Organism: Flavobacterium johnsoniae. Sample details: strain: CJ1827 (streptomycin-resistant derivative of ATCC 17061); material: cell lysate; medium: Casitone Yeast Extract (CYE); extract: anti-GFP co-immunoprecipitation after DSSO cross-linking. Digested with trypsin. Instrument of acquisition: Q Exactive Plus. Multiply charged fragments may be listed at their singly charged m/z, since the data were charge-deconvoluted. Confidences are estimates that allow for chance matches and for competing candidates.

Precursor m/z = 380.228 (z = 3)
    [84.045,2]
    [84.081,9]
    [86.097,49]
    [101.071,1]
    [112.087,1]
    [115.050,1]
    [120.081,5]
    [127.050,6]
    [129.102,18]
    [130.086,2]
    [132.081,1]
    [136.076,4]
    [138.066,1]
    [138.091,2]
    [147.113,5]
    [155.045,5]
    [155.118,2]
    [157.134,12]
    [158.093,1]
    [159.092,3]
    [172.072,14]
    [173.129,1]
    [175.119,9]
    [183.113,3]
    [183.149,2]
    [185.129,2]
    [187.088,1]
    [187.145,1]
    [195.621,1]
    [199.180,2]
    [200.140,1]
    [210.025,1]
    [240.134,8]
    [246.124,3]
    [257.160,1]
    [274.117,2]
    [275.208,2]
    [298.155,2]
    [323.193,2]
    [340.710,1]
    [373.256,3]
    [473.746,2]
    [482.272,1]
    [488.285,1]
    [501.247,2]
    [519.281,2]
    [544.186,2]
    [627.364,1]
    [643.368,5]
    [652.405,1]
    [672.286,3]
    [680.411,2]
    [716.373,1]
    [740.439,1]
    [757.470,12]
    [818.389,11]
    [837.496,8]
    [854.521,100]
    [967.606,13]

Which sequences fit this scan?
GNIPLRDVVR (99%)

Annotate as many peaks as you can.
86.097 L/I immonium, 112.087 R-NH3 immonium, 155.045 b2-NH3, 158.093 y1-NH3, 172.072 b2, 175.119 y1, 257.160 a3, 373.256 y3, 482.272 int(PLRD), 488.285 y4, 627.364 y5-NH3, 680.411 int(PLRDVV), 740.439 y6-NH3, 757.470 y6, 837.496 y7-NH3, 854.521 y7, 967.606 y8

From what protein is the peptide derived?
Transporter (BKM63_18815, A0A1J7BQK2), residues 151 to 160.

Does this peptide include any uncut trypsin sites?
1 in total, after R6.

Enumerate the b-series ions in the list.
b2.